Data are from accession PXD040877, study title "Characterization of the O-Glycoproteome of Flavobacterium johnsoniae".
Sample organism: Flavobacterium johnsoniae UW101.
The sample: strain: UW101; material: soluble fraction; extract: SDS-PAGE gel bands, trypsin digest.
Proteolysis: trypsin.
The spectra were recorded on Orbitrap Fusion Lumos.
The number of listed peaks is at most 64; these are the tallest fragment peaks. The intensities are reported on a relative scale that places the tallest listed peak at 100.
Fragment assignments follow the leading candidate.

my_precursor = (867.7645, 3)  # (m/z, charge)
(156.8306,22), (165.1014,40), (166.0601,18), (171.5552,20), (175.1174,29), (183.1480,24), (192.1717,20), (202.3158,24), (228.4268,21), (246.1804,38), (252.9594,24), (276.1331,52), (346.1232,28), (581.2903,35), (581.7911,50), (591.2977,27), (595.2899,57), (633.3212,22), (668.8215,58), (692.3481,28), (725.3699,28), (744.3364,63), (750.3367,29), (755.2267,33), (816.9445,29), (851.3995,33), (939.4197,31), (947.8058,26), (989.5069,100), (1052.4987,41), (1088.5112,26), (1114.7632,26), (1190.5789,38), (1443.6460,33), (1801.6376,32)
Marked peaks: y2 at 246.1804; y5 at 591.2977; y6 at 692.3481; y9 at 989.5069; b2 at 276.1331; b8 at 939.4197; b9 at 1052.4987; b10 2+ at 595.2899; b11 2+ at 668.8215; b12 2+ at 725.3699; int. TED at 346.1232
Peptide call: FQNLSHPDLHFIYPTVTTEDVK [probable]
Molecular formula: C120H177N29O36
Monoisotopic mass: 2600.2911 Da
Error: -7.5 ppm
Explained intensity: 40%
Cleavages seen: 10 of 21